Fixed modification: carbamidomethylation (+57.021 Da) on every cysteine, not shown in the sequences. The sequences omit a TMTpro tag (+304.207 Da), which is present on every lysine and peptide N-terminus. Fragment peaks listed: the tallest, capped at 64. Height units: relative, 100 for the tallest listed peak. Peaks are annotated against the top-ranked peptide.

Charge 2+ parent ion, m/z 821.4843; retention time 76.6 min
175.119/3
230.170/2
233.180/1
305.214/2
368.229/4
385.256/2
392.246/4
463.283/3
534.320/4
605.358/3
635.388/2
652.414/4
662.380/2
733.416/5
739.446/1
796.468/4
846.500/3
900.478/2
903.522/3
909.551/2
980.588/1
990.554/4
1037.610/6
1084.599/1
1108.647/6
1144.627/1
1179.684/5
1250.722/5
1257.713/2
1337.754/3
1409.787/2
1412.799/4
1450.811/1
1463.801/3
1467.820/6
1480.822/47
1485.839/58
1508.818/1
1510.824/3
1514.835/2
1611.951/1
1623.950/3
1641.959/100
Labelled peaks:
- 175.12: y1 +R
- 385.26: y3 +PL
- 652.41: y6 +PGL
- 739.45: y7 +S
- 796.47: y8 +G
- 909.55: y9 +L
- 980.59: y10 +A
- 1037.61: y11 +G
- 1108.65: y12 +A
- 1179.68: y13 +A
- 1250.72: y14 +A
- 392.25: b1 +S
- 463.28: b2 +A
- 534.32: b3 +A
- 605.36: b4 +A
- 662.38: b5 +G
- 733.42: b6 +A
- 846.50: b7 +L
- 903.52: b8 +G
- 990.55: b9 +S
- 1144.63: b11 +PG
- 1257.71: b12 +L
- 368.23: y3-NH3
- 635.39: y6-NH3
- 1641.96: parent
- 305.21: whole tag
Proposed peptide: SAAAGALGSPGLPLR
Confidence: 99%
Not ruled out: -
Molecular formula: C66[13C]7H125N19[15N]2O21
Monoisotopic mass: 1640.9534 Da
Precursor mass error: +0.4 ppm
Share of listed intensity explained: 56%
Backbone bonds with an ion: 12 of 14
Measured neutral mass: 1640.954 Da

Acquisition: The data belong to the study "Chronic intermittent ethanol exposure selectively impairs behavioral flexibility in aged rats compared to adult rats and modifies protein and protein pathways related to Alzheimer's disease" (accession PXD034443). Organism of origin: Rattus norvegicus. Experimental condition: material: hippocampus; time: young adult (8 weeks old at start); tmt mix: ethanol gavage and water gavage rats; fraction: 8. Digested with trypsin. Tandem mass spectra were obtained on Q Exactive HF.